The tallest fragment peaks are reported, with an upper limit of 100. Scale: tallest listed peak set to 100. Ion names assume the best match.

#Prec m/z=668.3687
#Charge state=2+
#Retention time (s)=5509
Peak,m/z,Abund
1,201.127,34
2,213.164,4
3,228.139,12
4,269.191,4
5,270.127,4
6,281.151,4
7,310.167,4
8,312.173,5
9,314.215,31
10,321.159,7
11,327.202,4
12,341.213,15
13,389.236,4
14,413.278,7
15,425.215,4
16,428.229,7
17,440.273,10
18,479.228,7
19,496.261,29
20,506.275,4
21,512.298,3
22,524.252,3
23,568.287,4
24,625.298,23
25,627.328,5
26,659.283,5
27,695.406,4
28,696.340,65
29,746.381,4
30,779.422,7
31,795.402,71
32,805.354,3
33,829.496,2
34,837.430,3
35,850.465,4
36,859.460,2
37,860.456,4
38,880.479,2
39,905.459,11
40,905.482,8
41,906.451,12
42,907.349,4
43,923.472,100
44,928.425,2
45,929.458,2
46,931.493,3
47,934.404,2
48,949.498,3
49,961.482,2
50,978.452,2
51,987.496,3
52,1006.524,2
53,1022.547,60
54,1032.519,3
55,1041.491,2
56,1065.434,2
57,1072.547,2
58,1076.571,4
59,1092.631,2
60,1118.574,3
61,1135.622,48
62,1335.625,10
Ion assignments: 496.26 y4 | 625.30 y5 +E | 696.34 y6 +A | 795.40 y7 +V | 923.47 y8 +Q | 1022.55 y9 +V | 1135.62 y10 +L | 201.13 b2 +TV | 314.22 b3 +L | 413.28 b4 +V | 321.16 y2-NH3 | 479.23 y4-NH3 | 905.46 y8-H2O | 906.45 y8-NH3 | 1118.57 y10-NH3 | 213.16 VL internal | 228.14 VQ internal
Rank 1: TVLVQVAESAYR [near certain, 99%]
Mods: none; Elemental formula: C59H98N16O19; Calculated monoisotopic mass: 1334.7194 Da; Precursor mass error: +2.6 ppm; Cleavages seen: 7 of 11; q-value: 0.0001; Precursor neutral mass: 1334.723 Da; Order not shown by the fragments: T1-V2, S9-R12

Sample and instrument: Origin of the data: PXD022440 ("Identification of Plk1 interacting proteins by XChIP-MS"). The sample comes from Xenopus laevis. The study asks which chromatin-bound and nuclear proteins interact with Polo-like kinase 1 during unperturbed DNA replication in Xenopus egg extracts. Sperm nuclei replicated in extract for 15 or 60 minutes were cross-linked, their chromatin was sheared, and it was immunoprecipitated with anti-Plk1 or pre-immune control serum before shotgun proteomics. Sample details: material: chromatin immunoprecipitate from sperm nuclei replicated in egg extract; extract: formaldehyde cross-linked chromatin immunoprecipitation, in-gel tryptic digest. Cleavage enzyme: trypsin. Measurements were performed with TripleTOF 4600 as the instrument.